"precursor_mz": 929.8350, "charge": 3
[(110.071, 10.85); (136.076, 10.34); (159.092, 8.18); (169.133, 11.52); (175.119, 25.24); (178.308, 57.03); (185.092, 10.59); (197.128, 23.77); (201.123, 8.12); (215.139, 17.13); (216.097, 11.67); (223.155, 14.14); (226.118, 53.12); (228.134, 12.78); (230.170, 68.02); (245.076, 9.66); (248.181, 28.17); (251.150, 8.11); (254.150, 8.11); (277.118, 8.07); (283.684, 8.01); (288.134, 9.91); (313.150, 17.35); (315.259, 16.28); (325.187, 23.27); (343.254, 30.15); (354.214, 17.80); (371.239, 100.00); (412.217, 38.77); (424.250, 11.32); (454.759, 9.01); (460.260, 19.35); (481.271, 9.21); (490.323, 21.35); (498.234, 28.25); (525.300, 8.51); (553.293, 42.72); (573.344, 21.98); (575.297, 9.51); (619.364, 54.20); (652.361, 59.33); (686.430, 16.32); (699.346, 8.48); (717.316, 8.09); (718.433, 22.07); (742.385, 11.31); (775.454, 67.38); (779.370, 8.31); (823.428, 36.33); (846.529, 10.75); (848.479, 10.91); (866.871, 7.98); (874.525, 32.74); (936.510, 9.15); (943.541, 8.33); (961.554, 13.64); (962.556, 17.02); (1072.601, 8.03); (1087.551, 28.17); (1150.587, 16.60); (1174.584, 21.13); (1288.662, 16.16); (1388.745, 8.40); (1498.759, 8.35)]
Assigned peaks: y1 (175.119) | y3 (371.239) | y7 (742.385) | y10 (1087.551) | y11 (1174.584) | b1 (343.254) | b2 (490.323) | b3 (619.364) | b4 (718.433) | b5 (775.454) | b6 (874.525) | b7 (961.554) | y3-NH3 (354.214) | b7-H2O (943.541) | a1 (315.259) | a6 (846.529) | QSP internal (313.150) | PQV internal (325.187) | SPQV internal (412.217) | PQVLS internal (525.300) | tag ion (230.170)
Potential peptides:
1. [+229.1629]-IFEVGVSQSPQVLSPTFGAQDPVR, 0.99
Formula: C123[13C]4H200N31[15N]O38 | Calculated mass: 2786.4806 Da | Bonds covered: 12 of 23 | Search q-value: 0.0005 | From protein: Secernin-2 (Scrn2, Q8VCA8) | Species: Mus musculus | Precursor neutral mass: 2786.483 Da | Peptide ends: one end was not made by the enzyme | Residues whose order the peaks leave open: Q8-L13, P15-F17, G18-D21, P22-V23

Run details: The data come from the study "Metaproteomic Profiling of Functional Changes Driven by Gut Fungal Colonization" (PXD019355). The sample material stems from Mus musculus. Conditions of this sample: material: jejunal tissue. Peptides were generated by digestion with trypsin. Instrument used: Orbitrap Fusion Lumos. Fragmentation used: HCD.